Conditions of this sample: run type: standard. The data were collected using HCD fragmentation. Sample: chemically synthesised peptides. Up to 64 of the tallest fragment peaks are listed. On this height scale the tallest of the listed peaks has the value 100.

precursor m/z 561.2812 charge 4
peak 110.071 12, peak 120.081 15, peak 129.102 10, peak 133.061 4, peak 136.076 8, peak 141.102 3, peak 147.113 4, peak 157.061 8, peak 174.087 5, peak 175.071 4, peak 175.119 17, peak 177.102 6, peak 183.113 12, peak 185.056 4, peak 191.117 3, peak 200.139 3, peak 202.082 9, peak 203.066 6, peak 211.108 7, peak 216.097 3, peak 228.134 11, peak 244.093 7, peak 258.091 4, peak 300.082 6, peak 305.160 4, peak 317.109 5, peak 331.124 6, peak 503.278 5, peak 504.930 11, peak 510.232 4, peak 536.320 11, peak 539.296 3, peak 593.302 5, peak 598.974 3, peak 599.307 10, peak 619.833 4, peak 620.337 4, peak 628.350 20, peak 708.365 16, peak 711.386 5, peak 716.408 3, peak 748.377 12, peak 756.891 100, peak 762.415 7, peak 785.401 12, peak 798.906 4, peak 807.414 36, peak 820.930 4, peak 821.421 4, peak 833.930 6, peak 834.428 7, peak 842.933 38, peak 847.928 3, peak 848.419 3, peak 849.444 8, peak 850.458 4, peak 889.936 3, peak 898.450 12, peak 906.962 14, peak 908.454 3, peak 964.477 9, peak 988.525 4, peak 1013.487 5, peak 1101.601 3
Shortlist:
#1 INSDQATPC(+57.02)HLRSPETIFR (confidence 0.99)
Monoisotopic mass: 2241.0960 Da
Matched intensity: 77%
Order not shown by the fragments: I1-N2, H10-L11, P14-E15, T16-F18
Interpreted peaks: y1 = 175.119; y4 = 536.320; y6 = 762.415; y7 = 849.444; y8(2+) = 503.278; y10(2+) = 628.350; y11(2+) = 708.365; y12(2+) = 756.891; y12(3+) = 504.930; y13(2+) = 807.414; y14(2+) = 842.933; y15(2+) = 906.962; y16(2+) = 964.477; b2 = 228.134; y2-17 = 305.160; y8-17 = 988.525; y9-17 = 1101.601; y10-17(2+) = 619.833; y12-17(2+) = 748.377; y13-17(2+) = 798.906; y14-18(2+) = 833.930; y14-17(2+) = 834.428; y15-17(2+) = 898.450; b2-17 = 211.108; a2 = 200.139; int. NS-28 = 174.087; int. SD-28 = 175.071; int. SD-18 = 185.056; int. NS = 202.082; int. SD = 203.066; int. DQ-28 = 216.097; int. DQ = 244.093; int. PC(+57.02) = 258.091; int. NSD = 317.109; int. SDQ = 331.124; imm. H = 110.071; imm. F = 120.081; y10-17(2+) iso1 = 620.337